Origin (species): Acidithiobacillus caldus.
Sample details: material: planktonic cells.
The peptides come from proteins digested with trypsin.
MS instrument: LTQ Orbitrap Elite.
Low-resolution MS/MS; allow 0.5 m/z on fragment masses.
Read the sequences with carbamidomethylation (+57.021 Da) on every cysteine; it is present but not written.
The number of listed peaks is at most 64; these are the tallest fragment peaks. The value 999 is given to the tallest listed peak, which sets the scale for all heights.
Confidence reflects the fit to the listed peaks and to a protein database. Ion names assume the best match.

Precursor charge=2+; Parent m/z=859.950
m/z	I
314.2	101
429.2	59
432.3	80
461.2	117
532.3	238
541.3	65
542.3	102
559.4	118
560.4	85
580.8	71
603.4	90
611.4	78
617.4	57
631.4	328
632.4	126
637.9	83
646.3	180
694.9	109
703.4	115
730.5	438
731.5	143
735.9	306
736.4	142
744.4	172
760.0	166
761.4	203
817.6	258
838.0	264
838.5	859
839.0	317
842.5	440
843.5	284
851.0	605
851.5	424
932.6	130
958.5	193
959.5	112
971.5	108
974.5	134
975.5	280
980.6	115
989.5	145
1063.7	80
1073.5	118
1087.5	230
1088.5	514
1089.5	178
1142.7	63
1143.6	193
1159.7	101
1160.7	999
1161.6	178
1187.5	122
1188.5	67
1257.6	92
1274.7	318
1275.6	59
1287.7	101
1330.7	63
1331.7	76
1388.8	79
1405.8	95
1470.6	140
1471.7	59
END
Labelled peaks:
432.3,y3+ +K(carb)NK
730.5,y6+ +GLQ
932.6,y8+ +TT
1063.7,y9+ +M
532.3,y9++
1160.7,y10+ +P
580.8,y10++
1274.7,y11+ +N
637.9,y11++
1405.8,y12+ +M
703.4,y12++
760.0,y13++ +I
314.2,b3+ +SLI
559.4,b5+ +MN
989.5,b9+
1159.7,b11+ +GL
1287.7,b12+ +Q
1143.6,y10-NH3+
1257.6,y11-NH3+
1388.8,y12-NH3+
541.3,b5-H2O+
971.5,b9-H2O+
542.3,b5-NH3+ or y4-H2O+
851.0,prec-H2O++
731.5,y6+ isotope
1161.6,y10+ isotope
1275.6,y11+ isotope
Assignment: SLIMNPMTTGLQK(carb)NK (confidence 85%)
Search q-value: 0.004 | Residues the ladder does not order: S1-L2, G10-L11, K13-K15